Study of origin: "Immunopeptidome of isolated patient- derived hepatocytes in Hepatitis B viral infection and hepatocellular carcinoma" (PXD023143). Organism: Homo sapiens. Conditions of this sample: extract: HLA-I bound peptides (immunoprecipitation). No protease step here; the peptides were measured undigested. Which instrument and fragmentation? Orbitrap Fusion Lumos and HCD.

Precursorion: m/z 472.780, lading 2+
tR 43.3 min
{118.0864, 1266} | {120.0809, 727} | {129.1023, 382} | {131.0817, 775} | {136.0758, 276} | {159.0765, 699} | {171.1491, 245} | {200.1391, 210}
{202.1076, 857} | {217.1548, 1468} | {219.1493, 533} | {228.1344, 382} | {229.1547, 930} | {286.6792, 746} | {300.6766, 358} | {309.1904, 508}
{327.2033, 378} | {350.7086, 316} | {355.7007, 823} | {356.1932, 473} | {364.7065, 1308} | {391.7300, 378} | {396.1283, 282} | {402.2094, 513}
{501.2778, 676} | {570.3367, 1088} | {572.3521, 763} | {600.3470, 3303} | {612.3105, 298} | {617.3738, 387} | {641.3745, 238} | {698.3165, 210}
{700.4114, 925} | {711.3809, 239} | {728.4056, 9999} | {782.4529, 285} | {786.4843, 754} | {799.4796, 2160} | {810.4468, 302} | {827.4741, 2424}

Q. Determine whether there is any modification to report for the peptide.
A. None to report.

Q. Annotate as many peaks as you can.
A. 118.0864 (y1); 217.1548 (y2); 786.4843 (y7); 159.0765 (b2); 402.2094 (b4); 501.2778 (b5); 600.3470 (b6); 300.6766 (b6^2+); 728.4056 (b7); 364.7065 (b7^2+); 827.4741 (b8); 327.2033 (y3-H2O); 711.3809 (b7-NH3); 355.7007 (b7-H2O^2+); 356.1932 (b7-NH3^2+); 810.4468 (b8-NH3); 131.0817 (a2); 572.3521 (a6); 700.4114 (a7); 799.4796 (a8); 200.1391 (internal-VQ-CO); 228.1344 (internal-VQ)

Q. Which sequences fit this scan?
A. SASRVVQVV - 99%

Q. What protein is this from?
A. Alpha-ketoglutarate dehydrogenase component 4 (KGD4, P82909), residues 8 to 16.

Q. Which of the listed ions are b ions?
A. b2, b4, b5, b6, b7 and b8.